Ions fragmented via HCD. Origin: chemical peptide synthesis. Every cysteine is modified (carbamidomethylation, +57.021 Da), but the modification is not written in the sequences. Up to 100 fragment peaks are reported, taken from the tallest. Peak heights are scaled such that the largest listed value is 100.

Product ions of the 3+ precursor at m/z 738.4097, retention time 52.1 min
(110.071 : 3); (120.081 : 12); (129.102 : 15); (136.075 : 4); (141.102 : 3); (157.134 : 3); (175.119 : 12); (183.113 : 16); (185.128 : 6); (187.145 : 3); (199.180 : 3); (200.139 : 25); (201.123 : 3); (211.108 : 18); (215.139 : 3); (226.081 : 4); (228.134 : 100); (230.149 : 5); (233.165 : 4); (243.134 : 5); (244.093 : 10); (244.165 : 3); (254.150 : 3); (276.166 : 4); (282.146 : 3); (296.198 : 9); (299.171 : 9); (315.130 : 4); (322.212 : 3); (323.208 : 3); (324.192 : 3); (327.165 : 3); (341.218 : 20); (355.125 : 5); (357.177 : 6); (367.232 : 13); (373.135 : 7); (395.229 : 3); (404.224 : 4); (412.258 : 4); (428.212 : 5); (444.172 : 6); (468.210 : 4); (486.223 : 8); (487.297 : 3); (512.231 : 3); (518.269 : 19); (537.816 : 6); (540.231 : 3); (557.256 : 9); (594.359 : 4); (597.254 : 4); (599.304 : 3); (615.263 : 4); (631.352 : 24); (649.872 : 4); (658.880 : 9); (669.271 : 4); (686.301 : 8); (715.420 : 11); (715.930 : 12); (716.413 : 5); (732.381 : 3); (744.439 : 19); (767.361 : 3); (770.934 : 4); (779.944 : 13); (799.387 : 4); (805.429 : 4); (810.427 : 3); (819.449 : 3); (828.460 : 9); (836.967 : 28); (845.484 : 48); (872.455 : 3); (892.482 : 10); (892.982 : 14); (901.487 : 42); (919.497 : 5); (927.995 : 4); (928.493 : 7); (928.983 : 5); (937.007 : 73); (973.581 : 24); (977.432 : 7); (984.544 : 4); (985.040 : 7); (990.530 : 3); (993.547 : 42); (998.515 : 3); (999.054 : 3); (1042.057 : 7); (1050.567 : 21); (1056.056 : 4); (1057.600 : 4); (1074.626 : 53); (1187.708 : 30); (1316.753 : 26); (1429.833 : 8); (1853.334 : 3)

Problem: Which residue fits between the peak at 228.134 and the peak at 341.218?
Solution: The separation is 113.084, consistent with leucine or isoleucine (L/I) at residue mass 113.084.

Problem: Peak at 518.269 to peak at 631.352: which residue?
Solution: It works out to 113.083, which fits leucine or isoleucine (L/I) (residue mass 113.084).

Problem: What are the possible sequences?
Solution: {"INLAENELEITKTLLNQTR": 0.99}

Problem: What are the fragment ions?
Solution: 228.134: b2, 937.007: y16^2, 1074.626: y9, 845.484: y7, 993.547: y17^2, 901.487: y15^2, 1187.708: y10, 836.967: y14^2, 1316.753: y11, 200.139: a2, 973.581: y8, 631.352: y5, 1050.567: y18^2, 341.218: b3, 744.439: y6, 518.269: y4, 211.108: b2-17, 892.982: y15-18^2 13C, 779.944: y13^2, 175.119: y1, 715.420: y12^2, 244.093: internal EN, 892.482: y15-18^2, 299.171: internal NLA, 658.880: y11^2, 828.460: y7-17, 1429.833: y12, 486.223: internal ENEL, 1042.057: y18-17^2, 373.135: internal ENE, 928.493: y16-17^2, 985.040: y17-17^2, 357.177: internal NEL, 444.172: internal AENE, 185.128: internal LA, 537.816: y9^2, 243.134: internal EL, 355.125: internal ENE-18, 230.149: internal TK, 428.212: internal NLAE, 927.995: y16-18^2, 1057.600: y9-17, 276.166: y2, 984.544: y17-18^2, 226.081: internal EN-18, 594.359: y10^2, 770.934: y13-18^2, 412.258: b4, 404.224: y3, 649.872: y11-18^2, 315.130: internal AEN, 215.139: internal IT, 395.229: b4-17, 324.192: b3-17, 187.145: internal IT-28, 487.297: y8^2, 323.208: b3-18, 157.134: internal LA-28, 767.361: b7-17

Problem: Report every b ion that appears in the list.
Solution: b2, b3 and b4.

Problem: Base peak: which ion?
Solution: The ion observed at m/z 228.134 is b2. It represents the first 2 residues (IN), charge 1+.